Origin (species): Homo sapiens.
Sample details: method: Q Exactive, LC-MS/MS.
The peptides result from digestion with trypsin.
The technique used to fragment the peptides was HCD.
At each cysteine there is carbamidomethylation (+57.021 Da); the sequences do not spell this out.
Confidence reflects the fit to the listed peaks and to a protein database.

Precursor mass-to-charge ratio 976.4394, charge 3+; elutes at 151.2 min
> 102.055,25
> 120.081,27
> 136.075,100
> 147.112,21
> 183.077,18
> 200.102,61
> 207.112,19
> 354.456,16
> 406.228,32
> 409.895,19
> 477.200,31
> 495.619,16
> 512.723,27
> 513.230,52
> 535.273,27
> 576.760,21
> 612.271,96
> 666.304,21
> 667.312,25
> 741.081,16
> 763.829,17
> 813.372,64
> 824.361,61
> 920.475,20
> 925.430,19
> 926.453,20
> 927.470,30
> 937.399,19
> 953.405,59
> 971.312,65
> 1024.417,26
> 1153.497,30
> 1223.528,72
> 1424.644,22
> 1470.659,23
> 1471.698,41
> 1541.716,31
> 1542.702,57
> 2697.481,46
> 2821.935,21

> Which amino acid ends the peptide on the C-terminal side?
K = lysine.

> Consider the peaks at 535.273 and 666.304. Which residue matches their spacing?
Observed difference: 131.031. Matching residue: methionine (M). Residue mass: 131.040.

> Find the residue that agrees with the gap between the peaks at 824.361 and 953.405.
Delta = 129.044; match: glutamate (E) (residue mass 129.043).

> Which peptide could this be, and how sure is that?
RM(ox)VEYEEAQAYADDNSLLFMETSAK
Probability correct: 0.99

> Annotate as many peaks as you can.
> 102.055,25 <E immonium>
> 120.081,27 <F immonium>
> 136.075,100 <Y immonium>
> 147.112,21 <y1>
> 183.077,18 <none>
> 200.102,61 <int. AQ>
> 207.112,19 <none>
> 354.456,16 <none>
> 406.228,32 <y4>
> 409.895,19 <none>
> 477.200,31 <b7²⁺>
> 495.619,16 <none>
> 512.723,27 <b8²⁺>
> 513.230,52 <none>
> 535.273,27 <y5>
> 576.760,21 <b9²⁺>
> 612.271,96 <b10²⁺>
> 666.304,21 <y6>
> 667.312,25 <none>
> 741.081,16 <none>
> 763.829,17 <none>
> 813.372,64 <y7>
> 824.361,61 <b6>
> 920.475,20 <none>
> 925.430,19 <none>
> 926.453,20 <y8>
> 927.470,30 <none>
> 937.399,19 <none>
> 953.405,59 <b7>
> 971.312,65 <none>
> 1024.417,26 <none>
> 1153.497,30 <none>
> 1223.528,72 <b10>
> 1424.644,22 <none>
> 1470.659,23 <y13>
> 1471.698,41 <none>
> 1541.716,31 <y14>
> 1542.702,57 <none>
> 2697.481,46 <none>
> 2821.935,21 <none>